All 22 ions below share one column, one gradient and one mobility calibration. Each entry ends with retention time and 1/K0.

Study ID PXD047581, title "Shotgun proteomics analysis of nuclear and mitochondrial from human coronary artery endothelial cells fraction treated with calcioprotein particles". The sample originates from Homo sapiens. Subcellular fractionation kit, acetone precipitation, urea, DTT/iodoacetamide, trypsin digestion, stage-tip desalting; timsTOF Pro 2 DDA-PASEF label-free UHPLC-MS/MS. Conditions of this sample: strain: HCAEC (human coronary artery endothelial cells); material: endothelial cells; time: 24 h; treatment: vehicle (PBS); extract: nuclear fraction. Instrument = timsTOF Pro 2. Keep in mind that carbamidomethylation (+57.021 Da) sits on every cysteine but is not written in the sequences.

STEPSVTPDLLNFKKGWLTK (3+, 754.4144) RT 39.4 min; 1/K0 = 0.912
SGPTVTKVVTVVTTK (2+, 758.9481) RT 22.2 min; 1/K0 = 1.059
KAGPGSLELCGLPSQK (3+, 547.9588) RT 22.2 min; 1/K0 = 0.753
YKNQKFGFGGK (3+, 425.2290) RT 8.7 min; 1/K0 = 0.772
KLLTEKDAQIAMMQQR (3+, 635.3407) RT 20.3 min; 1/K0 = 0.859
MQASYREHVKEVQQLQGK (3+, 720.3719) RT 12.1 min; 1/K0 = 0.975
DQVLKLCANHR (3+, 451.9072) RT 11.0 min; 1/K0 = 0.762
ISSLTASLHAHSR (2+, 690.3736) RT 11.0 min; 1/K0 = 1.017
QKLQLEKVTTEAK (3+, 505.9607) RT 11.5 min; 1/K0 = 0.836
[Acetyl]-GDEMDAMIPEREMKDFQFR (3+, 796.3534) RT 43.1 min; 1/K0 = 0.942
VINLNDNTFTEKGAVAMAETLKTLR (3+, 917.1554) RT 44.9 min; 1/K0 = 1.164
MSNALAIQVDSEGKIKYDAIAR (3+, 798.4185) RT 31.1 min; 1/K0 = 1.028
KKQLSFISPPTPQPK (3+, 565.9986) RT 18.6 min; 1/K0 = 0.864
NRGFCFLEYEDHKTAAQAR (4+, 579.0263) RT 19.2 min; 1/K0 = 0.835
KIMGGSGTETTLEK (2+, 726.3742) RT 10.7 min; 1/K0 = 1.002
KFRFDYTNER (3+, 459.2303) RT 13.0 min; 1/K0 = 0.751
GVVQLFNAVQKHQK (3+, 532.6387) RT 21.9 min; 1/K0 = 0.788
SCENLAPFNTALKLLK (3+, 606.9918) RT 43.5 min; 1/K0 = 0.882
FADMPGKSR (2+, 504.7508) RT 9.0 min; 1/K0 = 0.876
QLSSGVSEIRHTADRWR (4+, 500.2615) RT 18.1 min; 1/K0 = 0.773
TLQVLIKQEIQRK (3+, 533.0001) RT 21.3 min; 1/K0 = 0.816
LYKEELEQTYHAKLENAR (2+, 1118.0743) RT 17.5 min; 1/K0 = 1.249